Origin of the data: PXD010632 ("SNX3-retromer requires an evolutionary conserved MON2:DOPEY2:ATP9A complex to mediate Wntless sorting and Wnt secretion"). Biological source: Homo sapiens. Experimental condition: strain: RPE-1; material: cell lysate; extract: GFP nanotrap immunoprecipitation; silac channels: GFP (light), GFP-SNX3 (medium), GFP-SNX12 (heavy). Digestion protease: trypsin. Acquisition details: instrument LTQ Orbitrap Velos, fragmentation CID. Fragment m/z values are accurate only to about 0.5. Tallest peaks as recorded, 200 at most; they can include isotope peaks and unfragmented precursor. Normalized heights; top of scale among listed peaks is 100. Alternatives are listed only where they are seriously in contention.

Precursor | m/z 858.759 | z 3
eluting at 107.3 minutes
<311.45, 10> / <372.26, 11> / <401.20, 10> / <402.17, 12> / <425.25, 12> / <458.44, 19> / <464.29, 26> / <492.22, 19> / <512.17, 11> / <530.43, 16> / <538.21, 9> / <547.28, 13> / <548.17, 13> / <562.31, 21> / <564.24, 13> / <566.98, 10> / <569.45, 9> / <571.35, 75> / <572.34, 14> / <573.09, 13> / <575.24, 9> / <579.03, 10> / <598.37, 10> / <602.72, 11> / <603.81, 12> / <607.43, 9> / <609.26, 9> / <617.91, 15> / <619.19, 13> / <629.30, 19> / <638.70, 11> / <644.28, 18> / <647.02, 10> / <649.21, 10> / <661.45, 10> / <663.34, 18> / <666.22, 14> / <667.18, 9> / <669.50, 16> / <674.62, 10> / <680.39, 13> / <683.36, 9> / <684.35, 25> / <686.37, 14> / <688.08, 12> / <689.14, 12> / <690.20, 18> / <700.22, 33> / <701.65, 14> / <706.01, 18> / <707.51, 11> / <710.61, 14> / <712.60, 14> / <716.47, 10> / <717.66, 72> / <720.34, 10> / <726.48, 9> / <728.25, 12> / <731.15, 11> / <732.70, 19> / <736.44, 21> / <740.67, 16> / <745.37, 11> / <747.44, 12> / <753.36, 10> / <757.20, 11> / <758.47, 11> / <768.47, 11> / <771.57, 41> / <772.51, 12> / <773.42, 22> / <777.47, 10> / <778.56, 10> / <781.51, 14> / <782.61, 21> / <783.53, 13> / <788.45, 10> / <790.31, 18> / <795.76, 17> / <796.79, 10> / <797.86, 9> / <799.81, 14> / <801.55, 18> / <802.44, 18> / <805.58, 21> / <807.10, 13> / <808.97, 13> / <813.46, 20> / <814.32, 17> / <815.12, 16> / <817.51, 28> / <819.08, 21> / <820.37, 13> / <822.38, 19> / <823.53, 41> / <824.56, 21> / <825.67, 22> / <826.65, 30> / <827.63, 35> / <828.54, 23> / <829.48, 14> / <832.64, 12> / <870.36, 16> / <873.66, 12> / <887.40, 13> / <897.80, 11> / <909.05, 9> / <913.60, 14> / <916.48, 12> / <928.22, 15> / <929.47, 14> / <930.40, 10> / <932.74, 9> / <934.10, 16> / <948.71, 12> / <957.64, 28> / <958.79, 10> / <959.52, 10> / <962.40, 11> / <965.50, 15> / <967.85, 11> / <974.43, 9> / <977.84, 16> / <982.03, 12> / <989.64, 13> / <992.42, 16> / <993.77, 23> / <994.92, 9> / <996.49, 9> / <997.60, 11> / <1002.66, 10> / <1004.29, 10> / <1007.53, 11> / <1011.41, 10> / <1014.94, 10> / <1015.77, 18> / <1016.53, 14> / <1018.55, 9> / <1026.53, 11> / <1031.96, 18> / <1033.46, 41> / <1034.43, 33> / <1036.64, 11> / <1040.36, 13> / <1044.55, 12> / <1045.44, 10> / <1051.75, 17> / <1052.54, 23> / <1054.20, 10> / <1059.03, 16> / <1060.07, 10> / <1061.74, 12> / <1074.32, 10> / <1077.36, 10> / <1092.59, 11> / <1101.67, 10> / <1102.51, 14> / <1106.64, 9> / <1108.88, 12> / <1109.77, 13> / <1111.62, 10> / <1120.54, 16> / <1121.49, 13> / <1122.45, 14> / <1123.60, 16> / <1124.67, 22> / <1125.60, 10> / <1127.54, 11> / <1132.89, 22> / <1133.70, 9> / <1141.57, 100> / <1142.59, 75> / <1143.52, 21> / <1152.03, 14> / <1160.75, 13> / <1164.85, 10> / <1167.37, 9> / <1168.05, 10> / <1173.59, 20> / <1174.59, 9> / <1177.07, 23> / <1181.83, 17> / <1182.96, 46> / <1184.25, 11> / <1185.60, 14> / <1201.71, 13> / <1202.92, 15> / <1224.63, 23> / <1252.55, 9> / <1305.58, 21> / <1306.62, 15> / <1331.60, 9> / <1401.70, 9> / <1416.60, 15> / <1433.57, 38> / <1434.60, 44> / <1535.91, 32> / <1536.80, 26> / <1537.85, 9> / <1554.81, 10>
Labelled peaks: y5 (571.35), y6 (700.22), y7 (801.55), y9 (957.64), y10 (1044.55), y11 (1141.57), y15(2+) (771.57), b7 (684.35), b9 (870.36), b10 (1033.46), b11 (1120.54), b13 (1305.58), b14 (1433.57), b14(2+) (717.66), b20(2+) (1002.66), y5 M+1 (572.34), y9 M+1 (958.79), b10 M+1 (1034.43), y10 M+1 (1045.44), b11 M+1 (1121.49), y11 M+1 (1142.59), b13 M+1 (1306.62)
Proposed peptide: YGGPPPDSVYSGQQPSVGTEIFVGK[+8.0142]
Estimated probability: 0.99
Modifications: a heavy SILAC label on K25
Calculated mass: 2573.2529 Da
Bond coverage: 11 of 24
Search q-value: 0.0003
Protein: Heterogeneous nuclear ribonucleoprotein Q (SYNCRIP, O60506)
Observed mass: 2573.255 Da